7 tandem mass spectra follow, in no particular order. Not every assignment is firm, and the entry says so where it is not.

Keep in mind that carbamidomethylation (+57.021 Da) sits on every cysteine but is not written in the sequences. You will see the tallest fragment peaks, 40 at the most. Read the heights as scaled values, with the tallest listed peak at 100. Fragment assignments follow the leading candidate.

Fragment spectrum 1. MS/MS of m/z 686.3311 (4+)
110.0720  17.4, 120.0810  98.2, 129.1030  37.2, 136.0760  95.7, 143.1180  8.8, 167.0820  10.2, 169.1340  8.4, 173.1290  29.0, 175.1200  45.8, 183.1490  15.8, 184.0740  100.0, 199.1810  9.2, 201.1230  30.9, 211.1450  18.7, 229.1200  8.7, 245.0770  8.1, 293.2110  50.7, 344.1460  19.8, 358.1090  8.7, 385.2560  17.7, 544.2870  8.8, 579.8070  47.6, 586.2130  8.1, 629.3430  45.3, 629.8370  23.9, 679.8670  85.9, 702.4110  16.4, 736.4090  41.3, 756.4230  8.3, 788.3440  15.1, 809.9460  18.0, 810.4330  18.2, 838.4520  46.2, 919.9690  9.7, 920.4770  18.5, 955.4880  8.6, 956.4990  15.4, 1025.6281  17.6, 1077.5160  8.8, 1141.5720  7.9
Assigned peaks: 175.12 y1 +R | 385.26 y3 +PI | 544.29 y9++ | 579.81 y10++ +A | 629.34 y11++ +V | 679.87 y12++ +T | 736.41 y13++ +L | 809.95 y14++ +F | 838.45 y15++ +G | 919.97 y16++ +Y | 955.49 y17++ +A | 756.42 y6-NH3 | 956.50 y8-NH3 | 1141.57 y10-NH3 | 358.11 b3-H2O | 586.21 b5-H2O | 173.13 internal TV-CO | 183.15 internal PI-CO | 201.12 internal TV | 211.15 internal PI | 229.12 internal DL | 245.08 internal DE | 344.15 internal DLD | 120.08 imm F | 136.08 imm Y | 920.48 y16++ M+1
Proposed peptide: EMDLDEVAYGFLTVANEAMTRPIR isolated at M+1, probability 90%
Calculated monoisotopic mass: 2740.3200 Da; Bond coverage: 11 of 23

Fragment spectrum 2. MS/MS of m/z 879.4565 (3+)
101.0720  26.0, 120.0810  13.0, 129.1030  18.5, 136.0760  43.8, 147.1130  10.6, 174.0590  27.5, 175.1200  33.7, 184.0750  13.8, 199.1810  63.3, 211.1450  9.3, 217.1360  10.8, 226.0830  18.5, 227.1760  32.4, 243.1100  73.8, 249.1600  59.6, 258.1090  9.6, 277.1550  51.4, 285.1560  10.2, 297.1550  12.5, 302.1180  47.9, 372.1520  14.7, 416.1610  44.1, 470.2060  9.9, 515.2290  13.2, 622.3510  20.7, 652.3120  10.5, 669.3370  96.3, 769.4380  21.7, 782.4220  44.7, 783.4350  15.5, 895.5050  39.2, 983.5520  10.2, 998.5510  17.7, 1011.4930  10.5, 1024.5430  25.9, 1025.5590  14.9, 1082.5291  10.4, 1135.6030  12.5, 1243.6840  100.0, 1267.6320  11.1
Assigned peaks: 175.12 y1 +R | 669.34 y5 | 782.42 y6 +L | 895.51 y7 +I | 1024.54 y8 +E | 227.18 b2 +II | 652.31 y5-NH3 | 199.18 a2 | 372.15 internal NQE | 101.07 imm Q | 120.08 imm F | 136.08 imm Y
Proposed peptide: IIANQEEKDDLVNQEILPFSYR isolated at M+2, probability 90%
Calculated monoisotopic mass: 2633.3337 Da; Bond coverage: 6 of 21

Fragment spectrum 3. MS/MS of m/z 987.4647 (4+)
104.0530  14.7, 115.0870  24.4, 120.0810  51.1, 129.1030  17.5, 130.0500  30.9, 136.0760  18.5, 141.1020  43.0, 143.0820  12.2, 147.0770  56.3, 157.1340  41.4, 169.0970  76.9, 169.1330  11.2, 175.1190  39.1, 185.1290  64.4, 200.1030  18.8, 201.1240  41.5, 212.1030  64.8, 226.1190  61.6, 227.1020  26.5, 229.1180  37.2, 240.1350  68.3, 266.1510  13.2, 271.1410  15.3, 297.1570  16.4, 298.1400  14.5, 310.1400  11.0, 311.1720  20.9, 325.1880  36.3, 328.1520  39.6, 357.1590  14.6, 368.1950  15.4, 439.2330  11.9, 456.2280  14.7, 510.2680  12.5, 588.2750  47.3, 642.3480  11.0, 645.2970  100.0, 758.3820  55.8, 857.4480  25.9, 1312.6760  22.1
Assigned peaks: 175.12 y1 +R | 588.28 y5 | 645.30 y6 +G | 758.38 y7 +L | 857.45 y8 +V | 1312.68 y12 | 185.13 b2 +AI | 157.13 a2 | 325.19 internal PNI | 357.16 internal PQM | 456.23 internal MPNI | 104.05 imm M | 120.08 imm F
Proposed peptide: AIIPET(ph)PVTEFEDTPVSPDASPQMPNIMVLGPSNDR isolated at M+2, probability 20%; or AIIPETPVTEFEDTPVS(ph)PDASPQMPNIMVLGPSNDR isolated at M+2, probability 15%; or AIIPETPVTEFEDTPVSPDAS(ph)PQMPNIMVLGPSNDR isolated at M+2, probability 10%; or AIIPETPVTEFEDT(ph)PVSPDASPQMPNIMVLGPSNDR isolated at M+2, probability 10%

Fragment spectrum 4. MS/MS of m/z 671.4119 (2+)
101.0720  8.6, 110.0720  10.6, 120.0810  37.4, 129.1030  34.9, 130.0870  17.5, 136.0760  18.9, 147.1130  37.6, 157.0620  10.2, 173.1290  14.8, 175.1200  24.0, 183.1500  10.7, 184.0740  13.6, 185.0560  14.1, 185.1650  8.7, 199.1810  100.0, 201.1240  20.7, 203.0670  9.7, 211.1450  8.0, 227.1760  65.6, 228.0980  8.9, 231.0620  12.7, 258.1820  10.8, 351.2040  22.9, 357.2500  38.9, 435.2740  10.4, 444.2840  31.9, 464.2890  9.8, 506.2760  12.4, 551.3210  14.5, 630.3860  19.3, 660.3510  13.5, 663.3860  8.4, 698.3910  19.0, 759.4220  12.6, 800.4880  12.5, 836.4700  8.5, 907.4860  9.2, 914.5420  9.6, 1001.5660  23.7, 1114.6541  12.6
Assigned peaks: 147.11 y1 +K | 357.25 y3 +PL | 444.28 y4 +S | 630.39 y6 +SV | 800.49 y8 +GL | 914.54 y9 +N | 1001.57 y10 +S | 1114.65 y11 +L | 227.18 b2 +LL | 129.10 y1-H2O | 130.09 y1-NH3 | 199.18 a2 | 173.13 internal LS-CO | 183.15 internal PL-CO | 201.12 internal LS | 211.15 internal PL
Proposed peptide: LLLSNGLSVSPLK isolated at M+1, probability 99%
Calculated monoisotopic mass: 1339.8075 Da; Bond coverage: 8 of 12

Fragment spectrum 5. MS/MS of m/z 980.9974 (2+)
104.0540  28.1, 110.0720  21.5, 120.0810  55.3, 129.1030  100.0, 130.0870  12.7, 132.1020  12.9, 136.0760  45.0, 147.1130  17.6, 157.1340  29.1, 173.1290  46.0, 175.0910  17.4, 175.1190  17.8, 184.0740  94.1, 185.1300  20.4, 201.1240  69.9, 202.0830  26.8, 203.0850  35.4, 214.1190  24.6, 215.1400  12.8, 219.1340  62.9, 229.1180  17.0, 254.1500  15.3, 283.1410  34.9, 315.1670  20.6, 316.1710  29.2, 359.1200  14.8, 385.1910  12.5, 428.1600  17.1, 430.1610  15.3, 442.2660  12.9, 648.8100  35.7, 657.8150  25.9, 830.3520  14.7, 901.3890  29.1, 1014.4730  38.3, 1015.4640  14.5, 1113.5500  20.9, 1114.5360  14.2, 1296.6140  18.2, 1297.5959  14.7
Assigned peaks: 132.10 y1 +I | 219.13 y2 +S | 185.13 b2 +AL | 442.27 b4 +KE | 901.39 b8 | 1014.47 b9 +I | 1113.55 b10 +V | 657.82 b12++ +NS | 201.12 y2-H2O | 1296.61 b12-H2O | 1297.60 b12-NH3 | 648.81 b12-H2O++ | 157.13 a2 | 315.17 internal NSI | 316.17 internal IMA | 104.05 imm M
Proposed peptide: ALKEN(deam)DNDIVNSIMALSI, probability 45%; or ALKENDN(deam)DIVNSIMALSI, probability 40%

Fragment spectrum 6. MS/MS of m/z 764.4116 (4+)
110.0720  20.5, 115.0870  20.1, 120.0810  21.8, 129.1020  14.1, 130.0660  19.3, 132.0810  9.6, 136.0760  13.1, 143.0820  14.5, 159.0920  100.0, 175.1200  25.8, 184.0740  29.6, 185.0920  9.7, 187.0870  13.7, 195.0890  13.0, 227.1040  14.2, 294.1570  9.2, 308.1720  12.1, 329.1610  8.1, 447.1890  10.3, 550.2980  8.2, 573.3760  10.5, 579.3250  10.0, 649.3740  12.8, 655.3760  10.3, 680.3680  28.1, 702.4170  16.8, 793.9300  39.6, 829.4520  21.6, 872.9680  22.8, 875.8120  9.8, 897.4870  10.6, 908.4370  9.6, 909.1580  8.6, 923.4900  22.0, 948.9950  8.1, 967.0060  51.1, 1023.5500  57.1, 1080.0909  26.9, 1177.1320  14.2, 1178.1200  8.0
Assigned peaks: 175.12 y1 +R | 573.38 y5 | 702.42 y6 +E | 680.37 y12++ | 793.93 y15++ +GGI | 829.45 y16++ +A | 872.97 y17++ +S | 923.49 y18++ +T | 967.01 y19++ +S | 1023.55 y20++ +L | 1080.09 y21++ +I | 1177.13 y23++ +GH | 909.16 y27+++ | 143.08 b2 +AA | 329.16 b3 +W | 115.09 a2 | 195.09 internal GH | 294.16 internal VGH | 308.17 internal GHI | 110.07 imm H | 159.09 imm W
Proposed peptide: AAWTTAVGHILSTSAGGIGLSREDEATLIR isolated at M+1, probability 90%
Calculated monoisotopic mass: 3052.5942 Da; Bond coverage: 14 of 29

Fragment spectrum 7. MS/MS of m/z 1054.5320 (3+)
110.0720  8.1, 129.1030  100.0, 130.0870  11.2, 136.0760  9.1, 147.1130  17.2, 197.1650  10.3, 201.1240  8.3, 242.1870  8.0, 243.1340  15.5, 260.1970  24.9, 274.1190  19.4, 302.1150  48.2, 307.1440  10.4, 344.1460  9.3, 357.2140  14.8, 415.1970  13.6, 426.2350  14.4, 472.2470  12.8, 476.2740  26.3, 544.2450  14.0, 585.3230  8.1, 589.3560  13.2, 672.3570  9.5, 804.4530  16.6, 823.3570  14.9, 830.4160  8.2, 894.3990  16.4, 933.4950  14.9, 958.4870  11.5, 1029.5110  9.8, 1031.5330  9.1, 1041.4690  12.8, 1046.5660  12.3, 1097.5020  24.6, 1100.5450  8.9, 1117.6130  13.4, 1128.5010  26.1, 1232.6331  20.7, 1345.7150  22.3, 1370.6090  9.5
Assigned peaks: 147.11 y1 +K | 260.20 y2 +L | 476.27 y4 +SE | 589.36 y5 +I | 804.45 y7 +SQ | 933.50 y8 +E | 1046.57 y9 +L | 1117.61 y10 +A | 1232.63 y11 +D | 1345.72 y12 +L | 242.19 b2 +KI | 357.21 b3 +D | 472.25 b4 +D | 585.32 b5 +L | 672.36 b6 +S | 830.42 b8 +SA | 958.49 b9 +Q | 1029.51 b10 +A | 1100.55 b11 +A | 129.10 y1-H2O | 130.09 y1-NH3 | 201.12 internal LS | 243.13 internal LE | 344.15 internal IDD
Proposed peptide: KIDDLSSAQAANDADATKLDALESQISELK isolated at M+1, probability 85%; or KIDDLSSAQAAN(deam)DADATKLDALESQISELK, probability 15%
Calculated monoisotopic mass: 3159.5783 Da; Bond coverage: 19 of 29

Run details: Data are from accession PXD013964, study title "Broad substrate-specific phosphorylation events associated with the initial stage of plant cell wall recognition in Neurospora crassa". Sample species: Neurospora crassa. The digest was prepared with trypsin. Source instrument: Q Exactive.